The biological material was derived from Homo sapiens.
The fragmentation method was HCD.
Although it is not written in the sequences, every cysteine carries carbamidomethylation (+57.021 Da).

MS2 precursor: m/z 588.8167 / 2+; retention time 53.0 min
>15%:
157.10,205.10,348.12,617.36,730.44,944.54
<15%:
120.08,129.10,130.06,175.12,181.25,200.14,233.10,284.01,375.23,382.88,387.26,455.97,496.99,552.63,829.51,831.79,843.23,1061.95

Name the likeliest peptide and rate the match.
TMDVLLEISR (99%)

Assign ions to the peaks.
175.12 (y1), 375.23 (y3), 617.36 (y5), 730.44 (y6), 829.51 (y7), 944.54 (y8), 233.10 (b2), 348.12 (b3), 205.10 (a2)

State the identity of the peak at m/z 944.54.
What appears at m/z 944.54 is y8, namely the last 8 residues (DVLLEISR), charge 1+.

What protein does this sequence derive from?
Mitotic-spindle organizing protein 1 (MZT1, Q08AG7), residues 24 to 33.

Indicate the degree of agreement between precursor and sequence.
Calc. m/z 588.8183, error -2.7 ppm.

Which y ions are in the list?
y1, y3, y5, y6, y7 and y8.